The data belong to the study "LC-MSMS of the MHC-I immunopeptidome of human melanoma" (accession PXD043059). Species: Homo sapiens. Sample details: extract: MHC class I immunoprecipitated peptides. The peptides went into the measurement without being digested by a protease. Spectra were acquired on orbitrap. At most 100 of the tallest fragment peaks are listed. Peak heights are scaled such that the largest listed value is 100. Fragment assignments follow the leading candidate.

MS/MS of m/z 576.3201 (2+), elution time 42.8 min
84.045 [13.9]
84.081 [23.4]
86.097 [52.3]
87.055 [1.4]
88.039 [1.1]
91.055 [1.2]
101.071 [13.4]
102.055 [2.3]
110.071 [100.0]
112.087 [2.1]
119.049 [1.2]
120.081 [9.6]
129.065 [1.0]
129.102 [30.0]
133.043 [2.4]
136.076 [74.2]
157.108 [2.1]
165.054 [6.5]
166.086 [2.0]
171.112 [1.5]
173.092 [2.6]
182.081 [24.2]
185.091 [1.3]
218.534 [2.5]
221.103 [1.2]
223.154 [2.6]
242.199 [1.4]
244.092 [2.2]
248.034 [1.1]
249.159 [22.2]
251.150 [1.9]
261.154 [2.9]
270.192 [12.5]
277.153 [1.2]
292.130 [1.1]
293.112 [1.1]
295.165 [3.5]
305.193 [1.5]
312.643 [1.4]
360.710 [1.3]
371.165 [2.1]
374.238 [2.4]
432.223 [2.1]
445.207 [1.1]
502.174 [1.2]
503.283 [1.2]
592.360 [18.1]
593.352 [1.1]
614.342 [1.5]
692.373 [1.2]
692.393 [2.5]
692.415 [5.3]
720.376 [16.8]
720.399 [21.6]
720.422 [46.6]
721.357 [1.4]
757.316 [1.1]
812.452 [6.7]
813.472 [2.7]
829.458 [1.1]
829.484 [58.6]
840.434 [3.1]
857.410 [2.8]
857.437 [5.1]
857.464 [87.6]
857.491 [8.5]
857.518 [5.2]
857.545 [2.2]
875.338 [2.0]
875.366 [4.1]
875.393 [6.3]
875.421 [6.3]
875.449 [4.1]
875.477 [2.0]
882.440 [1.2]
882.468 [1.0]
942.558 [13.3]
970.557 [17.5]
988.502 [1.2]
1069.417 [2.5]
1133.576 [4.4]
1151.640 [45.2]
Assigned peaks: 84.045 [immonium Q-17], 86.097 [immonium L/I], 101.071 [immonium Q], 110.071 [immonium H], 112.087 [immonium R-17], 136.076 [immonium Y], 182.081 [y1], 223.154 [internal HI-28], 242.199 [a2], 251.150 [internal HI], 270.192 [b2], 277.153 [y2-18], 295.165 [y2], 360.710 [b6^2+], 432.223 [y3], 592.360 [b5], 692.415 [a6], 720.422 [b6], 829.484 [a7], 840.434 [b7-17], 857.464 [b7], 882.440 [y7], 942.558 [a8], 970.557 [b8]
Call: RLPPQQHIY 99%
Modified residues: none | Share of listed intensity explained: 65% | Bond coverage: 5 of 8 | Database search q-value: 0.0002 | Source protein: E3 SUMO-protein ligase RanBP2 (RANBP2, P49792) | Position in protein: 907-915 | Order taken from the database: R1-L2, P3-Q5